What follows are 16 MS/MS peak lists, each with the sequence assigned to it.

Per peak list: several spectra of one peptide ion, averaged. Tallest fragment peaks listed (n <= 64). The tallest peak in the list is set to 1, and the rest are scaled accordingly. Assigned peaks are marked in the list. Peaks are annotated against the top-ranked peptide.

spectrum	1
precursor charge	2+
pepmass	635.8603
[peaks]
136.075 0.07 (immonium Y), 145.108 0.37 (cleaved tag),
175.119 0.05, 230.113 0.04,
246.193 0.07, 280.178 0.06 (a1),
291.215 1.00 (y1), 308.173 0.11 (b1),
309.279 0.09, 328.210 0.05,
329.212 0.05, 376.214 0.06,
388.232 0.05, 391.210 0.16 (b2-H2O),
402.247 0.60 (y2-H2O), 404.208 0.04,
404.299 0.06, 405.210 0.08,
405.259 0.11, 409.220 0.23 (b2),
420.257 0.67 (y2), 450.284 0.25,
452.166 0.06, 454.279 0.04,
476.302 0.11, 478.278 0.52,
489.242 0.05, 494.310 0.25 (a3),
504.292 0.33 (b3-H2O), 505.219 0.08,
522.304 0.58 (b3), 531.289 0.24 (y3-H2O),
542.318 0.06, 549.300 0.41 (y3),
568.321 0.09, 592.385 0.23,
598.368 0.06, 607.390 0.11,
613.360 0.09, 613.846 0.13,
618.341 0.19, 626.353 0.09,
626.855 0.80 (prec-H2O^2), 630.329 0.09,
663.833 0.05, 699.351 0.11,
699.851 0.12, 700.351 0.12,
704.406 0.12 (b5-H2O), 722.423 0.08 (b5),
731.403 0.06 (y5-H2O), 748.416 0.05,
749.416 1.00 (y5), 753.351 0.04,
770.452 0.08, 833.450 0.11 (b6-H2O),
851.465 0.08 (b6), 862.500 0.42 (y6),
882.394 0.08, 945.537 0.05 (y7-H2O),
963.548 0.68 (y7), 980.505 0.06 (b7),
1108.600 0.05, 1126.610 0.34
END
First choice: (itraq4)-YTLLSEEK(itraq4)
Match probability: 99%
Competing matches: none
Intensity explained: 68%

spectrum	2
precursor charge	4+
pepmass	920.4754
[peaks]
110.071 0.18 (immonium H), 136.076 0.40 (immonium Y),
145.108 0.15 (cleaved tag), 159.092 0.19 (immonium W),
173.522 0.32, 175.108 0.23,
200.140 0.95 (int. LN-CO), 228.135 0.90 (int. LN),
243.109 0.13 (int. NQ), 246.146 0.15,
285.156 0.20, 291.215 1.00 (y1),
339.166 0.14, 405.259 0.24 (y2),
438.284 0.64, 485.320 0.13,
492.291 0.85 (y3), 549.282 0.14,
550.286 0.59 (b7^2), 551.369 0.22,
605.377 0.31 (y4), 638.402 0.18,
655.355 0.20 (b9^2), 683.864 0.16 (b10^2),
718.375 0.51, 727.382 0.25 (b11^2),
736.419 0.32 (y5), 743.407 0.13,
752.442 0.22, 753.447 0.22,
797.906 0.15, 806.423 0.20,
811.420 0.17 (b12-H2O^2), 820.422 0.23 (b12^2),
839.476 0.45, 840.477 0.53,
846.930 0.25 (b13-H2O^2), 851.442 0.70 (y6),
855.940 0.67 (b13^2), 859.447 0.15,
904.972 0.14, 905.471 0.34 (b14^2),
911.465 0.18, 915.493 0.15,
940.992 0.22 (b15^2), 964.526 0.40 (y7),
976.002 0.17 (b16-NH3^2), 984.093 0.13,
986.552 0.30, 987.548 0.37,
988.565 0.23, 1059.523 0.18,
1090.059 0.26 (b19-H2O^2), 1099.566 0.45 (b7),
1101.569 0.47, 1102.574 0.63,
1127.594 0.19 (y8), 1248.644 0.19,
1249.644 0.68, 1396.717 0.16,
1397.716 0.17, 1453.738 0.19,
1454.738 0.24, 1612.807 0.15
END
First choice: (itraq4)-VK(itraq4)HDSEDPLGSWAVASAGTLNQYIDMISNK(itraq4)
Match probability: 99%
Competing matches: none
Intensity explained: 53%

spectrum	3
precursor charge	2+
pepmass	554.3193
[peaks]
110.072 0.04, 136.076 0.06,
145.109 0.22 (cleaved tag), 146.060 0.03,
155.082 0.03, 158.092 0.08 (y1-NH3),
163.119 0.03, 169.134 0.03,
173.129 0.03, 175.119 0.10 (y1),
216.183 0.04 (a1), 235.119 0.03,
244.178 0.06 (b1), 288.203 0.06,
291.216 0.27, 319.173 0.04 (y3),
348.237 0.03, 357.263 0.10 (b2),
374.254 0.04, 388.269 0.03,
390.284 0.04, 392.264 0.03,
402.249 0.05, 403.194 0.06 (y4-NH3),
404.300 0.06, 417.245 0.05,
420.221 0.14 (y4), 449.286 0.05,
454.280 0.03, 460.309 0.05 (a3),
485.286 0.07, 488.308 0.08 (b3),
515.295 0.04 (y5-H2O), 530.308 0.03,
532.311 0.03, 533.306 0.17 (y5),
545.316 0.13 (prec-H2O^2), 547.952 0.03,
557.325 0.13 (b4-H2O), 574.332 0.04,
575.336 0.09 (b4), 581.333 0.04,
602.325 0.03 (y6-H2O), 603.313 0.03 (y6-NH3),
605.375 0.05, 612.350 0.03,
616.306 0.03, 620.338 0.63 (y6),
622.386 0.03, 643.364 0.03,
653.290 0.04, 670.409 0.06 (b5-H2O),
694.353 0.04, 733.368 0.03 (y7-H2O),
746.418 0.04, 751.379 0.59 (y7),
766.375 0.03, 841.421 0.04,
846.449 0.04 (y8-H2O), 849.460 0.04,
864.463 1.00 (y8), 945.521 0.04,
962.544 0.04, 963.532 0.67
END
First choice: (itraq4)-VLMSLTGSR
Match probability: 99%
Competing matches: none
Intensity explained: 62%

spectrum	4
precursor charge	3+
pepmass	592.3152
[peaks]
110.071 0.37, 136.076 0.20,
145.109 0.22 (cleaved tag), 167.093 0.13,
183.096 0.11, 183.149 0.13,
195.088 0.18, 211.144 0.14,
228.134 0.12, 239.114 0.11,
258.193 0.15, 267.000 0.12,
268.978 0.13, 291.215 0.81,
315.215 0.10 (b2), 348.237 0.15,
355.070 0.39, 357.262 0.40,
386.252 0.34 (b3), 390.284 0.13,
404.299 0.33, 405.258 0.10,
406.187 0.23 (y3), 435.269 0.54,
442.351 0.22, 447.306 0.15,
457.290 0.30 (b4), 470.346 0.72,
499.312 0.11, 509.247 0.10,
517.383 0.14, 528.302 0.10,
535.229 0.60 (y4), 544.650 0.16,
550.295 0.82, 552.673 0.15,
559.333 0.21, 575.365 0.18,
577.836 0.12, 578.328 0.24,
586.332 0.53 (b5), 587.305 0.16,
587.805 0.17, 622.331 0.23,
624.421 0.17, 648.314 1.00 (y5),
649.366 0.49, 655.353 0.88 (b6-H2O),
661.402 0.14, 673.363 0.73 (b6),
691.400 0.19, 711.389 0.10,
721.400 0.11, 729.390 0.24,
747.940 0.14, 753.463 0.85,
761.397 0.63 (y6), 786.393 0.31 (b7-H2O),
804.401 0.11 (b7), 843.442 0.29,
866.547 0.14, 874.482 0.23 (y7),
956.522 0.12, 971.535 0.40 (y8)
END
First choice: (itraq4)-VAAAESMPLLLEC(cam)AR
Match probability: 99%
Competing matches: none
Intensity explained: 36%

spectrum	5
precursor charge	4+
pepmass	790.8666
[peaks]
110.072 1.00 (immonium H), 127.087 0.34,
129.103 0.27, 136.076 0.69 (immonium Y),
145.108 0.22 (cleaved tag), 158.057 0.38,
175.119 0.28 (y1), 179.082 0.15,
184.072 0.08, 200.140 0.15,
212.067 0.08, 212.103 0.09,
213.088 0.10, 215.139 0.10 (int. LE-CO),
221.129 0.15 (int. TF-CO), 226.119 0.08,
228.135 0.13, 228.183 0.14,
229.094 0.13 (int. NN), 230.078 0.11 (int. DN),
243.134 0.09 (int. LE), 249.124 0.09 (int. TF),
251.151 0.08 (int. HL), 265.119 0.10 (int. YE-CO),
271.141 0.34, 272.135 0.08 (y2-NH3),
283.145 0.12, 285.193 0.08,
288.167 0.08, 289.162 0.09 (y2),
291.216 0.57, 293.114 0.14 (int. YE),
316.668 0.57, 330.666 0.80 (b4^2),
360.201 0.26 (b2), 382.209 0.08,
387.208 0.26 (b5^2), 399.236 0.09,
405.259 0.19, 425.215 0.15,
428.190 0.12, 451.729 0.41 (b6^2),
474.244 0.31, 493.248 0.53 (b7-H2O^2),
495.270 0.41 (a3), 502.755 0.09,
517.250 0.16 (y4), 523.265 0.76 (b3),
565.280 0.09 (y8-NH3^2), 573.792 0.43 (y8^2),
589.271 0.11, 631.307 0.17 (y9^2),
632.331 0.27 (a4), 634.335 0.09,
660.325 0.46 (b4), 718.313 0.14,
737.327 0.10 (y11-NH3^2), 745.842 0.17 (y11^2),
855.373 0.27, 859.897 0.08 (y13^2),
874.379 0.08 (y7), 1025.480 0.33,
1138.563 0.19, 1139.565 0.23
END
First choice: (itraq4)-TNYHLETFYELDNDDK(itraq4)NNENNNR
Match probability: 99%
Competing matches: none
Intensity explained: 59%

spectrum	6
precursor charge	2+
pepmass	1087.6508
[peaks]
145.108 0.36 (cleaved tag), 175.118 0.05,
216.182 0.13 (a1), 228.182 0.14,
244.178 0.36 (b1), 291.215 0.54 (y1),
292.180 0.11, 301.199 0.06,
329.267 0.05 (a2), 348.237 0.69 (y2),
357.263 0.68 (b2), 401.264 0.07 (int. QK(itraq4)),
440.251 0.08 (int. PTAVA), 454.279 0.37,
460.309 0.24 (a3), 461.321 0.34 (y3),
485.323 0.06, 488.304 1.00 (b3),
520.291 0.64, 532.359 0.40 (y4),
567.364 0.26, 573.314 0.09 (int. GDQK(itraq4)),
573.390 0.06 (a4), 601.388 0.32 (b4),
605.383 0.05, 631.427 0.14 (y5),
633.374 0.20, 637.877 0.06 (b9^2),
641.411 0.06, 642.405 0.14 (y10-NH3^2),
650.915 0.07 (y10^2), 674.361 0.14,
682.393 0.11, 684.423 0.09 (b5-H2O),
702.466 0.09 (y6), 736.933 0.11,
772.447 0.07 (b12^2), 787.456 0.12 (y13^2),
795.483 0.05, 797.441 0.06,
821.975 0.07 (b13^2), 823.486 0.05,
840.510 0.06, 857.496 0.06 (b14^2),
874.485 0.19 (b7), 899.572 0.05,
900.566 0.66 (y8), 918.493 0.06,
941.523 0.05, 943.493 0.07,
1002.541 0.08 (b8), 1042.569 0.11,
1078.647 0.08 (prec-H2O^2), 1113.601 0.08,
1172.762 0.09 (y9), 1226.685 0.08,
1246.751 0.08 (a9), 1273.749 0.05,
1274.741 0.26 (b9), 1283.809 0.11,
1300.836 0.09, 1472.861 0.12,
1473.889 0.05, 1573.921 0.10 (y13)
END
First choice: (itraq4)-VIMITGDQK(itraq4)PTAVAIGK(itraq4)
Match probability: 99%
Competing matches: none
Intensity explained: 69%

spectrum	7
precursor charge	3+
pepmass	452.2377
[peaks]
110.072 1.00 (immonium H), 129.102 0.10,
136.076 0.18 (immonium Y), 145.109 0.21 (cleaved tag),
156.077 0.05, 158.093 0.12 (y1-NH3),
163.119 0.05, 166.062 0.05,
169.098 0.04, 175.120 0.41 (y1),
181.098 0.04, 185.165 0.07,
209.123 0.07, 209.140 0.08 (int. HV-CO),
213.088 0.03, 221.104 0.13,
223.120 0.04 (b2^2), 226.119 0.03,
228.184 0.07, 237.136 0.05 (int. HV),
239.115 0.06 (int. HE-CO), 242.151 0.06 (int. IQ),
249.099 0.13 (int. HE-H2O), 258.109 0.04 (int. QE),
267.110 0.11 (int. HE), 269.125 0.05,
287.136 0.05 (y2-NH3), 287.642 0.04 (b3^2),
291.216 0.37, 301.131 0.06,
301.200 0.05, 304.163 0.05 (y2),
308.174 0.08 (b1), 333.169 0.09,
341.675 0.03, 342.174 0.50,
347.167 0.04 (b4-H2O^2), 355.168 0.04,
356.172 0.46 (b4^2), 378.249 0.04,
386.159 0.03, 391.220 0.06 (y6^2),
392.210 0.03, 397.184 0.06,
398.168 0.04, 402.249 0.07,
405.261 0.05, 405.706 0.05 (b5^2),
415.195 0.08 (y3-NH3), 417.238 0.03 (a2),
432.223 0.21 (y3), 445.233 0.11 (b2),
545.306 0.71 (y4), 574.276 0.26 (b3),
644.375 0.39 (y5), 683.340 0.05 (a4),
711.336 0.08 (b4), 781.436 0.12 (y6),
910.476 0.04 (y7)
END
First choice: (itraq4)-YHEHVIQER
Match probability: 99%
Competing matches: none
Intensity explained: 71%

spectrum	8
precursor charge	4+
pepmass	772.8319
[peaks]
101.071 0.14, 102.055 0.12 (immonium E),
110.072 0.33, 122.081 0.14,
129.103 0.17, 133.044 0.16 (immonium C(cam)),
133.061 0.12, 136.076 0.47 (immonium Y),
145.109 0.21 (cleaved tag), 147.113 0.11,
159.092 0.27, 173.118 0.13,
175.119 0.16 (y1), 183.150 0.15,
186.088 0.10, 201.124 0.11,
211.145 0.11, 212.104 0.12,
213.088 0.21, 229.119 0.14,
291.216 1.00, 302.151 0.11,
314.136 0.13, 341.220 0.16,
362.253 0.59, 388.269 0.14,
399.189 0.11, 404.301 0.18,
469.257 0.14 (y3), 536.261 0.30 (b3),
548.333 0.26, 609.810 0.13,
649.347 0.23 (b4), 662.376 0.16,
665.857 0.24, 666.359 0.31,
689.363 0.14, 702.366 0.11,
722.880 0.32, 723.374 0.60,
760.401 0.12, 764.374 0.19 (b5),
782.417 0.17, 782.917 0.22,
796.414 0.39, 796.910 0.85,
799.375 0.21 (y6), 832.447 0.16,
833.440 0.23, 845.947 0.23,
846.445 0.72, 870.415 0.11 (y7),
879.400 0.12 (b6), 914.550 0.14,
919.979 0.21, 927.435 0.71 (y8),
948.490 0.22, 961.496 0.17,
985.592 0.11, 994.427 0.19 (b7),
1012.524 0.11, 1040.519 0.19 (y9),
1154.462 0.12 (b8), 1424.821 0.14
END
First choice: (itraq4)-YNNLDDDC(cam)IDETEC(cam)FLGANSEFFR
Match probability: 99%
Competing matches: none
Intensity explained: 25%

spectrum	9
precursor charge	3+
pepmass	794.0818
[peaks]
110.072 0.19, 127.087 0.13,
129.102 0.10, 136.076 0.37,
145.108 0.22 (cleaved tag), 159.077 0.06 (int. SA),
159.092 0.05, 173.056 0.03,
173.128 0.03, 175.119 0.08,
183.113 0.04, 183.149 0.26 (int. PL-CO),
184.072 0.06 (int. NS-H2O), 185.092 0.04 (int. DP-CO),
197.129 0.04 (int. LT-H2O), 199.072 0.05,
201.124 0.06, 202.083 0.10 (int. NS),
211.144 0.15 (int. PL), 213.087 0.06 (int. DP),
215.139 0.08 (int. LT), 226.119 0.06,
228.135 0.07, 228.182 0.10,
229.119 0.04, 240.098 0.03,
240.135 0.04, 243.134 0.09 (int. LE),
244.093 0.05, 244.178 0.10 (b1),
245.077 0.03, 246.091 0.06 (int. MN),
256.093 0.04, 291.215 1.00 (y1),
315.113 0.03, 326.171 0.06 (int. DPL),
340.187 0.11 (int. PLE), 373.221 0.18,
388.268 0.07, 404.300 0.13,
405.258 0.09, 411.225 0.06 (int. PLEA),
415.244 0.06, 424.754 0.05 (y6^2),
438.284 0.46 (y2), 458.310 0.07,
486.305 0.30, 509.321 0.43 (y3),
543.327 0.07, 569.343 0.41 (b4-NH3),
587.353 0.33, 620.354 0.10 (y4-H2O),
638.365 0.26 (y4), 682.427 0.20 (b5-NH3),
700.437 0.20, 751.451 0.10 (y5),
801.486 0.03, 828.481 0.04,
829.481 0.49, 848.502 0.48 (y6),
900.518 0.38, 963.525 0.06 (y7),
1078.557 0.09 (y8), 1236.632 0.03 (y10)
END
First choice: (itraq4)-VQLTLEAMNSADDPLEAFK(itraq4)
Match probability: 99%
Competing matches: none
Intensity explained: 56%

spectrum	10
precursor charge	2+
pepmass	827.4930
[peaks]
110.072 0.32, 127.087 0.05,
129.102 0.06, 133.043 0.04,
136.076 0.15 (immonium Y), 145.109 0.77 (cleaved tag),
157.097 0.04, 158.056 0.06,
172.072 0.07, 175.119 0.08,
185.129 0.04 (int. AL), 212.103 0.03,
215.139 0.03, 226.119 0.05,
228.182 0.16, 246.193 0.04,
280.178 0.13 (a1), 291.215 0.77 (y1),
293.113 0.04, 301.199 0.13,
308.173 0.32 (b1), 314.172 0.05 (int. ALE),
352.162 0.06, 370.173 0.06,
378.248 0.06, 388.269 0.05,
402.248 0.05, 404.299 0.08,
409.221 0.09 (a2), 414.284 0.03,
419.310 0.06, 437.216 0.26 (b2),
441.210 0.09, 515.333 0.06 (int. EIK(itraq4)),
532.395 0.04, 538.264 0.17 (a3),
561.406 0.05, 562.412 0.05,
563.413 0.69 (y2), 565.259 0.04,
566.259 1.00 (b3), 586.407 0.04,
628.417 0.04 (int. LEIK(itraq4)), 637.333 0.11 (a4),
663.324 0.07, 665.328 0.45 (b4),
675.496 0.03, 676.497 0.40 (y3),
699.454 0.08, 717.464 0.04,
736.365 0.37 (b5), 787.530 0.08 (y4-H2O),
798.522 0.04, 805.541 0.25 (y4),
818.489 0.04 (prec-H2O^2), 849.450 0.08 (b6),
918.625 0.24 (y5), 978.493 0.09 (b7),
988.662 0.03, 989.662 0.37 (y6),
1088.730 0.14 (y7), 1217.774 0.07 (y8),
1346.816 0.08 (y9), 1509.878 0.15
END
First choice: (itraq4)-YEEVALEIK(itraq4)K(itraq4)
Match probability: 99%
Competing matches: none
Intensity explained: 75%

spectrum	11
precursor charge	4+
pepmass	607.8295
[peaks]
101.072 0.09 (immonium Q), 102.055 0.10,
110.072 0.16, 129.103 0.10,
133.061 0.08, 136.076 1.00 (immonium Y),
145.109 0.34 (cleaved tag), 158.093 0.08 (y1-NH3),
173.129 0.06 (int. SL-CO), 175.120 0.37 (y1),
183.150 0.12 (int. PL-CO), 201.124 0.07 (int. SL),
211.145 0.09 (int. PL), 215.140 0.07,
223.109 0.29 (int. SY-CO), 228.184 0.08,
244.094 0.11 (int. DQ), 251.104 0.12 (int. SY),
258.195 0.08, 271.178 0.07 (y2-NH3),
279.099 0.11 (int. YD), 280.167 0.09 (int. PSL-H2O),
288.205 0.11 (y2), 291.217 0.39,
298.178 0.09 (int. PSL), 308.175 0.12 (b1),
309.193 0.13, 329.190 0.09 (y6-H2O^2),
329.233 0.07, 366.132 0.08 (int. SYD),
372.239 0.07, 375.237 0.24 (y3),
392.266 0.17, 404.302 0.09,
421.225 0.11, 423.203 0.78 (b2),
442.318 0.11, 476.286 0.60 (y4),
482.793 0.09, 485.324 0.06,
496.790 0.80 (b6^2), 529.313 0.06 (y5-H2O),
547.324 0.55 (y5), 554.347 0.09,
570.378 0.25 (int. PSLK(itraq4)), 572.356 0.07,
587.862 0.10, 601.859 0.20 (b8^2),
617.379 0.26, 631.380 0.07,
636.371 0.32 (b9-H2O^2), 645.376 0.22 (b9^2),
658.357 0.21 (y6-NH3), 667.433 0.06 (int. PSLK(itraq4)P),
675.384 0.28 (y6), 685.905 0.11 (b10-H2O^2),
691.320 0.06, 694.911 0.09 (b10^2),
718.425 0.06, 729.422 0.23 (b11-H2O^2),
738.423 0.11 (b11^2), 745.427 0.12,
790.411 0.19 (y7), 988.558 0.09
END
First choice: (itraq4)-YDPSLK(itraq4)PLSVSYDQATSLR
Match probability: 99%
Competing matches: none
Intensity explained: 75%

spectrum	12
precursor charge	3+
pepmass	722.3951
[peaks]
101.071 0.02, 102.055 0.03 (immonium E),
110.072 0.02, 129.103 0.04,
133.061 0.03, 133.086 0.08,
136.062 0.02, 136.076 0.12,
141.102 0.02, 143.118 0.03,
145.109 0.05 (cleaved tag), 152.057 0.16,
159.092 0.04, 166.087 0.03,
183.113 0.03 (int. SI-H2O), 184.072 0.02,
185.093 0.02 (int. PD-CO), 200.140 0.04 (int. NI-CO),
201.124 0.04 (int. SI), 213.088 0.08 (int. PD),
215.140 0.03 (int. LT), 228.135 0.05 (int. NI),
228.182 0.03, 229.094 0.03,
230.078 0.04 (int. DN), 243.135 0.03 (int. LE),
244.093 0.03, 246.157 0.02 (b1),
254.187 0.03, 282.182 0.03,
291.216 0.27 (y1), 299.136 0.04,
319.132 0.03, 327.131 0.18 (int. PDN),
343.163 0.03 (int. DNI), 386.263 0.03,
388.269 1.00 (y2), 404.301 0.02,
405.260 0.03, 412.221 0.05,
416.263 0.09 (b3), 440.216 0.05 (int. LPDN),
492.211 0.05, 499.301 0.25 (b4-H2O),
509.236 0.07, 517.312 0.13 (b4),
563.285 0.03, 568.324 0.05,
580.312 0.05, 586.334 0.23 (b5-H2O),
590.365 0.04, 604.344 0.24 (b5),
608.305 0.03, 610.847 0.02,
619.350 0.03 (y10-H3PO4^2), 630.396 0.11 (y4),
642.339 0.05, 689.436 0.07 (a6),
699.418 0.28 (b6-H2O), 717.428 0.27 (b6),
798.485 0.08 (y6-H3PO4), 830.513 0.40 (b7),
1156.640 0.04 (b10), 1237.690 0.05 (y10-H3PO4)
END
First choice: (itraq4)-TGLTSILPDNIS(ph)VLEPK(itraq4)
Match probability: 99%
Competing matches: none
Intensity explained: 76%

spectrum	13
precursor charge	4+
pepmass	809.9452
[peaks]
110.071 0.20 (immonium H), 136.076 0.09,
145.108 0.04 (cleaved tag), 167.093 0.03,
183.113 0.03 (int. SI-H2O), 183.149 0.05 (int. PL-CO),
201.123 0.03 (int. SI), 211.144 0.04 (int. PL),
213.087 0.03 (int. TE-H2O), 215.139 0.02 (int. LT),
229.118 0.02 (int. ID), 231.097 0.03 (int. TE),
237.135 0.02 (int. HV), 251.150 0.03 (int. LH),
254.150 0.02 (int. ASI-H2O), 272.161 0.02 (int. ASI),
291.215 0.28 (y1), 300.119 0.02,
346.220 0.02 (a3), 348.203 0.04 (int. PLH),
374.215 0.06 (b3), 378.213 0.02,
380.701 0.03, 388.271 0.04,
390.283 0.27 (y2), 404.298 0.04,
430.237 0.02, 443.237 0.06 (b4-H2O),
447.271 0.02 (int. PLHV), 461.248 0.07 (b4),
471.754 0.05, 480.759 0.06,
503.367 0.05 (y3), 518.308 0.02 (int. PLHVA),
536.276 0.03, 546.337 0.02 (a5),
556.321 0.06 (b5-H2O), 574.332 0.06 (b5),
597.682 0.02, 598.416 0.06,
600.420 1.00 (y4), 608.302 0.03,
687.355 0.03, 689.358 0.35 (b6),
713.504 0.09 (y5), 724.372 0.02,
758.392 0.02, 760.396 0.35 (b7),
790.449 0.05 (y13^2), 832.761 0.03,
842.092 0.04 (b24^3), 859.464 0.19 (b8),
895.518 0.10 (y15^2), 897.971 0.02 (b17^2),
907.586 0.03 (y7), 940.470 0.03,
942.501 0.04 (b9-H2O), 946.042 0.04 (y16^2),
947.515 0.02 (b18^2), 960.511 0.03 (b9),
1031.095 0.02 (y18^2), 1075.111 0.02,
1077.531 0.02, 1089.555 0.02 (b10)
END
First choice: (itraq4)-TGASIDAVTESGLTPLHVASFMGHLPIVK(itraq4)
Match probability: 99%
Competing matches: none
Intensity explained: 85%

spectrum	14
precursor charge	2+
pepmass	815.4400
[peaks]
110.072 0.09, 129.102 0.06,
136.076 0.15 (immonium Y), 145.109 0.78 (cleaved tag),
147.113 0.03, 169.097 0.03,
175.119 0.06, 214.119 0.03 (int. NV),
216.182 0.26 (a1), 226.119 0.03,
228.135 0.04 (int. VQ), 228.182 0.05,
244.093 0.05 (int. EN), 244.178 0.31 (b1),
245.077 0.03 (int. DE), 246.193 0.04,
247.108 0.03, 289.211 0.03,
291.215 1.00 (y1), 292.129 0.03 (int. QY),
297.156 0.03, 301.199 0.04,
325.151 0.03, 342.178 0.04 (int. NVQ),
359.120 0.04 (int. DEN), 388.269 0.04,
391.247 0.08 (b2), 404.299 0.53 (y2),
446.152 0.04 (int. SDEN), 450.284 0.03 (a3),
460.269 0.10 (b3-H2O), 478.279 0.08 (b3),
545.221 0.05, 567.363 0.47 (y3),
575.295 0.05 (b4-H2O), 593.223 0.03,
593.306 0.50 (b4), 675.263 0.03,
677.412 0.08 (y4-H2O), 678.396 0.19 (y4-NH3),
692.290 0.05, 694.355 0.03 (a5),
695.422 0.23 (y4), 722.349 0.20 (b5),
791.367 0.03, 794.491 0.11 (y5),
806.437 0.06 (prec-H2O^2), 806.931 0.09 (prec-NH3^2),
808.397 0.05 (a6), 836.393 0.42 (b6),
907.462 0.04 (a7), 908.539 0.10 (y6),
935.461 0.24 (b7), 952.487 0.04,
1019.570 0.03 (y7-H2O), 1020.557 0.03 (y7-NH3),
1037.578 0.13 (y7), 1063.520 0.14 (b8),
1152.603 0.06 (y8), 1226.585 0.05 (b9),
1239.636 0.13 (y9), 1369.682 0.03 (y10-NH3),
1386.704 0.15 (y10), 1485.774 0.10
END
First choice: (itraq4)-VFSDENVQYIK(itraq4)
Match probability: 99%
Competing matches: none
Intensity explained: 89%

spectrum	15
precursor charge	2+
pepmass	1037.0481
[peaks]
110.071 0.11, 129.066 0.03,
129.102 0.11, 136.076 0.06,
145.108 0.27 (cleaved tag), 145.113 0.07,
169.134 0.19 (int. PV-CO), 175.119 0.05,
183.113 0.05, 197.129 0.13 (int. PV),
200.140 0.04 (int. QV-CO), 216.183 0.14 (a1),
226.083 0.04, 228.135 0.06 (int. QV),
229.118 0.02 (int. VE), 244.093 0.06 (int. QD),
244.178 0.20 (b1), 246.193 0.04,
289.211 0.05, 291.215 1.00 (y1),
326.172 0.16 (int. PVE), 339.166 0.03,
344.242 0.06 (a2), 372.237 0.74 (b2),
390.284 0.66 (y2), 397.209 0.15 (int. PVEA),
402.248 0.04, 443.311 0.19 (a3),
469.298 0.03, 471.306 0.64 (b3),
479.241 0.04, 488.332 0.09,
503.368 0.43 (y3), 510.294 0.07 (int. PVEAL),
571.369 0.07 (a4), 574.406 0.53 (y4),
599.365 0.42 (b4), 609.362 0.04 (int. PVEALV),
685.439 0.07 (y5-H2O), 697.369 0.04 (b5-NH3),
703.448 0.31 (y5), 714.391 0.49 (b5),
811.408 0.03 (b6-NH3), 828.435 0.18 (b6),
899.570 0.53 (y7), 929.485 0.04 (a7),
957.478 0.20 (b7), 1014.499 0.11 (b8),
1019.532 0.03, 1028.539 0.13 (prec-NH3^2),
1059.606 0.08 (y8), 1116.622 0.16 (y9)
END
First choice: (itraq4)-VQVQDNEGC(cam)PVEALVK(itraq4)
Match probability: 99%
Competing matches: none
Intensity explained: 91%

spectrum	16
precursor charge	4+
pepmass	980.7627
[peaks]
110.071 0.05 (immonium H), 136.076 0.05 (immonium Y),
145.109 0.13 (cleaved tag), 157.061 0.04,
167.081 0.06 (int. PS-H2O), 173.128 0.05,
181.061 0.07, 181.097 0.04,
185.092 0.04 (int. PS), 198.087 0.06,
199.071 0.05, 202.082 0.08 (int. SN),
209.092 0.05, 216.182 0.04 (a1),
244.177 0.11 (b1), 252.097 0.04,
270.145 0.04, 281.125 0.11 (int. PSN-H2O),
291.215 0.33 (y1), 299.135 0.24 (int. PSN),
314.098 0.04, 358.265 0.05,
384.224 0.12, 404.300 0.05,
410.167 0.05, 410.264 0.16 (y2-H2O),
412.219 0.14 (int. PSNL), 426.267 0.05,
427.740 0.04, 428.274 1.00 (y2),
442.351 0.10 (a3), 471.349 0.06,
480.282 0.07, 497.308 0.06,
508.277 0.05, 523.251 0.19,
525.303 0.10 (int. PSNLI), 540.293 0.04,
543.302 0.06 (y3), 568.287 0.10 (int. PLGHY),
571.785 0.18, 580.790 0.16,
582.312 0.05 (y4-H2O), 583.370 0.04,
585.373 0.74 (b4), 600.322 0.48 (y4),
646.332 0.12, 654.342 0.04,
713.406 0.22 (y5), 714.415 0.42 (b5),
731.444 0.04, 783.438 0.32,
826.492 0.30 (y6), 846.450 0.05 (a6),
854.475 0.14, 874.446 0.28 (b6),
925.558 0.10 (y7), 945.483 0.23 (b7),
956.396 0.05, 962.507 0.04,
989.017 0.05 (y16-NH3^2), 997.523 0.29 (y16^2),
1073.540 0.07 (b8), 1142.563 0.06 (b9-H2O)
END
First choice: (itraq4)-VIIDEC(cam)AQSIEPSNLIPLGHYC(cam)NNLVLIGDHK(itraq4)
Match probability: 90%
Competing matches: none
Intensity explained: 72%

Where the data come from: Species of origin: Plasmodium falciparum. Fragmentation by HCD.